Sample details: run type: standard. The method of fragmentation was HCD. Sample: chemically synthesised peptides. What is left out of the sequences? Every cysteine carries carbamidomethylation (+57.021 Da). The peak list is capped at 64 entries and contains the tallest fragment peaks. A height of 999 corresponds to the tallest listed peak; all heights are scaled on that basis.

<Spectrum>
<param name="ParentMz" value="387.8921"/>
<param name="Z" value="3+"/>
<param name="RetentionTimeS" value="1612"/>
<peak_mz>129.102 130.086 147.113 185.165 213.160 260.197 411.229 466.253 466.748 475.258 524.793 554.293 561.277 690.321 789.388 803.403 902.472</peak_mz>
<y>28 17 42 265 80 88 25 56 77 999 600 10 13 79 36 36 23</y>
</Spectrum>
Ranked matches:
1) LVQRFEELK	0.99
PTMs: none
Molecular formula: C53H88N14O15
Precursor error: -0.8 ppm
Cleavages seen: 5 of 8
Order taken from the database: R4-E7
Fragment annotation:
ion	m/z
y7++	475.258
y8++	524.793
a2	185.165
y2	260.197
b2	213.160
y7-NH3++	466.748
y7-H2O++	466.253
y1	147.113
y1-H2O	129.102
y6++	411.229
b7	902.472
y1-NH3	130.086
int. QRFE	561.277